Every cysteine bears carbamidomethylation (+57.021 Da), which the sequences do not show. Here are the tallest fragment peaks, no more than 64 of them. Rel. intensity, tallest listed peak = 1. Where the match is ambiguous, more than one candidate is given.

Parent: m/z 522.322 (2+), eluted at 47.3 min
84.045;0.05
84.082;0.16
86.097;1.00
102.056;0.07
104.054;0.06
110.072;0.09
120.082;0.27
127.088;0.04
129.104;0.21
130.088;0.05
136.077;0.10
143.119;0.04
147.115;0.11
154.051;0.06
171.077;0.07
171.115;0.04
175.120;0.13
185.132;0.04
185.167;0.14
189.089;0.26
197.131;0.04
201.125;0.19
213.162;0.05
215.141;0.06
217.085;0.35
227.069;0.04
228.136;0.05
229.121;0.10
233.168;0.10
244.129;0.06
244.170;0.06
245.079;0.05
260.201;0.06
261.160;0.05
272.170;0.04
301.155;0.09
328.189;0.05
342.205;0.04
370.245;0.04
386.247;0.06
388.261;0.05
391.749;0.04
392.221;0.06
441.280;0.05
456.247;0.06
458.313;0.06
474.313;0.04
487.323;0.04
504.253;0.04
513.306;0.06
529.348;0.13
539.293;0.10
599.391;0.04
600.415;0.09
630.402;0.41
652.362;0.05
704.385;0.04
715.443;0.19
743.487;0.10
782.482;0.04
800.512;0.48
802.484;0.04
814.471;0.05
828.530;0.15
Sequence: SGVGLTAAVLR - 0.99
PTMs: none | Formula: C45H82N14O14 | Share of listed intensity explained: 38% | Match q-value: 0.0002 | Source protein: DNA replication licensing factor MCM7 (MCM7, P33993) | Protein's organism: Homo sapiens | Observed mass: 1042.629 Da | Cleavage: one end was not made by the enzyme | Residues the ladder does not order: S1-V3, A8-L10
Interpreted peaks: 86.097 [imm. L/I] | 175.120 [y1] | 244.129 [b3] | 301.155 [b4] | 370.245 [y3-NH3] | 391.749 [y8-H2O 2+] | 441.280 [y4-NH3] | 458.313 [y4] | 513.306 [precursor-H2O 2+] | 529.348 [y5] | 630.402 [y6] | 743.487 [y7] | 782.482 [y8-H2O] | 800.512 [y8]

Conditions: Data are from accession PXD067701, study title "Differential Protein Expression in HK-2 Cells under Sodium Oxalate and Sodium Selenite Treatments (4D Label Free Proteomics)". Derived from Homo sapiens. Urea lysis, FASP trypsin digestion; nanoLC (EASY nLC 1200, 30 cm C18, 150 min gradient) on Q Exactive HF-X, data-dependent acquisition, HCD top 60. Recorded for this sample: strain: HK-2; material: cells; treatment: sodium oxalate. Proteins were cut into peptides with trypsin. Fragmentation | HCD.